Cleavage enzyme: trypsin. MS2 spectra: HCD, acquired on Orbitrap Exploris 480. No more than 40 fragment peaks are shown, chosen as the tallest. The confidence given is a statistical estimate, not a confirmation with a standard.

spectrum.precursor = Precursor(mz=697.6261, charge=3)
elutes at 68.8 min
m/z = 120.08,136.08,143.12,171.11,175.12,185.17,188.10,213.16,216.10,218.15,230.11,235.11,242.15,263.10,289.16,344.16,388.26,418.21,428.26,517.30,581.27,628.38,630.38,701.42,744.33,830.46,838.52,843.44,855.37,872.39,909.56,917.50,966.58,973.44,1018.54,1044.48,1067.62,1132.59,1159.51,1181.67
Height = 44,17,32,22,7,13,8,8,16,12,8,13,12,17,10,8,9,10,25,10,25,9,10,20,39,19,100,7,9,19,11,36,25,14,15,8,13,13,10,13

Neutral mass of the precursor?
(m/z − 1.00728) × 3 = 2089.856 Da.

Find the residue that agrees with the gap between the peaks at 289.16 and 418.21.
Measured gap 129.05 versus residue mass 129.04: a match to glutamate (E).

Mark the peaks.
136.08 [immonium Y]; 143.12 [a2]; 171.11 [b2]; 175.12 [y1]; 242.15 [b3]; 289.16 [y2]; 418.21 [y3]; 581.27 [y4]; 744.33 [y5]; 855.37 [y6-NH3]; 872.39 [y6]; 973.44 [y7]; 1044.48 [y8]; 1159.51 [y9]

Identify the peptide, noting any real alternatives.
* AVAADDEEMDATQYYENR	almost certain, 99%